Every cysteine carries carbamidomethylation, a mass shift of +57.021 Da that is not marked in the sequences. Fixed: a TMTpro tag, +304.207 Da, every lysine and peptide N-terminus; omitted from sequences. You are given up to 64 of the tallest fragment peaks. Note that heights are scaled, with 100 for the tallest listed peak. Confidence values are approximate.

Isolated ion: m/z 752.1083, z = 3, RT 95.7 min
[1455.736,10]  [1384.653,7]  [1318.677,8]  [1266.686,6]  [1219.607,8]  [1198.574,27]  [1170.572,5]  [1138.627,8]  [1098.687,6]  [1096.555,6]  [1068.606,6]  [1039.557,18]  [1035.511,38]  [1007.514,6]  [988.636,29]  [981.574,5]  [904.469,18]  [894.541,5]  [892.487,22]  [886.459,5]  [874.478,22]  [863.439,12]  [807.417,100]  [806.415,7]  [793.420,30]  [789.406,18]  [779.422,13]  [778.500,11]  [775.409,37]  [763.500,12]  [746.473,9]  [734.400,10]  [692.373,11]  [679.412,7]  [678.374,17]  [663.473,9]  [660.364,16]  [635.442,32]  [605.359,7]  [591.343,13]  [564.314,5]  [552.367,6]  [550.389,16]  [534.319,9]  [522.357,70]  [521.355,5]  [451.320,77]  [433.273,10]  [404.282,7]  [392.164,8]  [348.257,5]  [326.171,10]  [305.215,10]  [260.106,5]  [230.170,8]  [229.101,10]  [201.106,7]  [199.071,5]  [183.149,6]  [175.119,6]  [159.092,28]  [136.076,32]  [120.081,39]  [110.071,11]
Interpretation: AGMGATVFVQPLDLVK
Probability: 99%
Elemental formula: C91[13C]14H174N20[15N]4O27S
Theoretical neutral mass: 2253.3052 Da
Cleavages seen: 12 of 15
Termini: one end was not made by the enzyme
Order taken from the database: A1-G2, G4-A5, P11-L12
Fragment ions:
120.081 immonium F
260.106 internal MGA
305.215 tag ion
326.171 internal PLD
348.257 a(1)+
433.273 b(2)+
451.320 y(1)+
550.389 y(2)+
564.314 b(3)+
663.473 y(3)+
692.373 b(5)+
775.409 b(6)-H2O+
778.500 y(4)+
793.420 b(6)+
874.478 b(7)-H2O+
892.487 b(7)+
988.636 y(6)+
1039.557 b(8)+
1098.687 y(7)-H2O+
1138.627 b(9)+
1266.686 b(10)+

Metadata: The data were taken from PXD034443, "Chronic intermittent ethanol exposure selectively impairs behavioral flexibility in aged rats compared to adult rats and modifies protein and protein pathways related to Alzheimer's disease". organism=Rattus norvegicus. Sample conditions: material: hippocampus; time: young adult (8 weeks old at start); tmt mix: ethanol gavage and water gavage rats; fraction: 15. Digest: trypsin. Instrument: Q Exactive HF.